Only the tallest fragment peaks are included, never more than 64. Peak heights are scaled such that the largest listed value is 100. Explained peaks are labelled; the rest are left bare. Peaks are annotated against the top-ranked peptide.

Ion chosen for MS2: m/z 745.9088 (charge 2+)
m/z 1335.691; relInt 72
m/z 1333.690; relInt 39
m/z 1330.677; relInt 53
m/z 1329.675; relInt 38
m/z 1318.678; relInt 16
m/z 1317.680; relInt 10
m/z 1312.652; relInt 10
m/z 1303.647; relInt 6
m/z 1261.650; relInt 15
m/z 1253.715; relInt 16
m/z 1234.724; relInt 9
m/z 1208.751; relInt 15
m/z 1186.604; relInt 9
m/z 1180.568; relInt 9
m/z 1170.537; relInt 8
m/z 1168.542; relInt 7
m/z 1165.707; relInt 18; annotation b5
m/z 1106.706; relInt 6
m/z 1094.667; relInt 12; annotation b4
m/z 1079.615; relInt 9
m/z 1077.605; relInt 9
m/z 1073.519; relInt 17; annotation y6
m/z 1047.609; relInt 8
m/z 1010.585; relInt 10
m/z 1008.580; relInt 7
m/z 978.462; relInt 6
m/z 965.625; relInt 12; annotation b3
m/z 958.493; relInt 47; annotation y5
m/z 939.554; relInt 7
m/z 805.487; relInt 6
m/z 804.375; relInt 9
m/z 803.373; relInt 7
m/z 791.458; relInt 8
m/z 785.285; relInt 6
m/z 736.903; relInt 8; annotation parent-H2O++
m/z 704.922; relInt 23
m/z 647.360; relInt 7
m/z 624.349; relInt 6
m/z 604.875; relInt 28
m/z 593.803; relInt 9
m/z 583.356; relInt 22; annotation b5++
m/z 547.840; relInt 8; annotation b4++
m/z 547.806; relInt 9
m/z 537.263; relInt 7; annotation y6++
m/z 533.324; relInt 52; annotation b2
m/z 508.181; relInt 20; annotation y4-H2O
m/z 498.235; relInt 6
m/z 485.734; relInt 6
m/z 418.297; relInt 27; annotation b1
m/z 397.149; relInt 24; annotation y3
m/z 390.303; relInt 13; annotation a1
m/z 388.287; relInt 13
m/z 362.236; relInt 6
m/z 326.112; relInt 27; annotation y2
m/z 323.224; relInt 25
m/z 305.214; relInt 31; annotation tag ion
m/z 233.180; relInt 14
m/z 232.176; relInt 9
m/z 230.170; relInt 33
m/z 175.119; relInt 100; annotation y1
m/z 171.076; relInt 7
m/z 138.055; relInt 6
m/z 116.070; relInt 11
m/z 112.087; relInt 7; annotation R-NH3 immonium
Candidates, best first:
#1 [+304.2071]-IDK[+304.2071]EAC[+47.9847]R	0.90
Mods: a TMTpro tag on the N-terminus, a TMTpro tag on K3 and trioxidation on C6
Molecular formula: C49[13C]14H109N13[15N]4O21S
Calculated mass: 1489.8056 Da
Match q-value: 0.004
Measured neutral mass: 1489.803 Da

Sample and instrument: Sample origin: Homo sapiens. The digest was prepared with trypsin. Fragmentation by HCD; spectra measured on Orbitrap Exploris 480.